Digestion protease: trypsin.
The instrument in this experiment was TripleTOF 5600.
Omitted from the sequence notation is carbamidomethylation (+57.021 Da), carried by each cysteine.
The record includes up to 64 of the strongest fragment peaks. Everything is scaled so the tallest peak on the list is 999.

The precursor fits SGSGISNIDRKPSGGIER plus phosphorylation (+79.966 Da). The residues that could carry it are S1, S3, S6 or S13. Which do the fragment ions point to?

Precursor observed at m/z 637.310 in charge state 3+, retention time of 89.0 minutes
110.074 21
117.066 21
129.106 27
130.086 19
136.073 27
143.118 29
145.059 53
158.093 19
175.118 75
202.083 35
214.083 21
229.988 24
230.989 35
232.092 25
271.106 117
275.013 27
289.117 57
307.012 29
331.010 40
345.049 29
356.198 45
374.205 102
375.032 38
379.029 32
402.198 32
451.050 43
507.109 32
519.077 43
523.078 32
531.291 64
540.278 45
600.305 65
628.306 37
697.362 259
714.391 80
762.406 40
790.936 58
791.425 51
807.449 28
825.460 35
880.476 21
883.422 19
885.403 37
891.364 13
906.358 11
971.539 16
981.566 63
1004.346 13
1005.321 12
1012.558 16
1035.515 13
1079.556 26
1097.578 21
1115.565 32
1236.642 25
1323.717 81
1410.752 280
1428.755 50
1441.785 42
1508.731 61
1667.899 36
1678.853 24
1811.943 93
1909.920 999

Putting the modification on S13 matches y9²⁺ at 540.278, y9 at 1079.556 and b11 at 1115.565; putting it on S6 does not. b4 at 289.117, y9²⁺ at 540.278 and y13 at 1508.731: consistent with S13, not with S3. Ion(s) b2 at 145.059, b4 at 289.117 and y13 at 1508.731: match for S13, no match for S1. The modified residue is S13: SGSGISNIDRKPS(ph)GGIER.

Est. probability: 0.99
Fragment assignments:
- y1, 175.118
- y5, 531.291
- y9, 1079.556
- y9²⁺, 540.278
- y13, 1508.731
- y15, 1678.853
- y16²⁺, 883.422
- b2, 145.059
- b3, 232.092
- b4, 289.117
- b5, 402.198
- b11, 1115.565
- y1-NH3, 158.093
- y6-H3PO4, 600.305
- y7-H3PO4, 697.362
- y8-H3PO4, 825.460
- y9-H3PO4, 981.566
- y12-H3PO4, 1323.717
- y13-H3PO4, 1410.752
- y14-H3PO4²⁺, 762.406
- y15-H3PO4²⁺, 790.936
- y16-H3PO4, 1667.899
- b3-H2O, 214.083
- b4-H2O, 271.106
- b11-H2O, 1097.578
- a2, 117.066
- a5, 374.205
- p, 1909.920
- int(SN), 202.083